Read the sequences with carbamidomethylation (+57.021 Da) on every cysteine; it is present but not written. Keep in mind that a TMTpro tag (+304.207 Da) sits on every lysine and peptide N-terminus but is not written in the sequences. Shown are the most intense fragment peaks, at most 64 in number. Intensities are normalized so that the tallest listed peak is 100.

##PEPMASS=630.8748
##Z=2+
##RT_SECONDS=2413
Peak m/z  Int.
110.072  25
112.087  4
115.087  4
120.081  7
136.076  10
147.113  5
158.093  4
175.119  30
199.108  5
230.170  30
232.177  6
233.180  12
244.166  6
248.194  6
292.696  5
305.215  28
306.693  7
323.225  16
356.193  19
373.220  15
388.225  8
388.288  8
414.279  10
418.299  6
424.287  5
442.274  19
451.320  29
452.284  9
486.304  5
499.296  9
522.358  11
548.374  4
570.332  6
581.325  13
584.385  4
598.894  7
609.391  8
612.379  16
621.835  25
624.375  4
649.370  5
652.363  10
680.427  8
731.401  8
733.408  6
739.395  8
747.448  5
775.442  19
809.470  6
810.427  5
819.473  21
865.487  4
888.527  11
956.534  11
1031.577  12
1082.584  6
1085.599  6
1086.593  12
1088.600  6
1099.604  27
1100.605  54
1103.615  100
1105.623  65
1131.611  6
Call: HGLYLPTR - 99%
Formula: C52[13C]7H94N14[15N]2O14
Theoretical neutral mass: 1259.7311 Da
Precursor error: +3.1 ppm
Intensity explained: 31%
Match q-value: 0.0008
Organism: Homo sapiens
Residues whose order the peaks leave open: P6-T7
Fragment assignments: 175.119 -> y1; 373.220 -> y3; 486.304 -> y4; 649.370 -> y5; 819.473 -> y7; 442.274 -> b1; 499.296 -> b2; 612.379 -> b3; 775.442 -> b4; 388.225 -> b4^2; 888.527 -> b5; 158.093 -> y1-17; 356.193 -> y3-17; 414.279 -> a1; 584.385 -> a3; 747.448 -> a4; 110.072 -> imm H; 112.087 -> imm R-17; 136.076 -> imm Y; 305.215 -> whole tag

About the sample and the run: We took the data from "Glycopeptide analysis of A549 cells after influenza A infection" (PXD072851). Sample details: organism: Homo sapiens; influenza A virus; strain: A549; material: cells; fraction: F14. Peptides were generated by digestion with trypsin. Fragment ions were generated by HCD.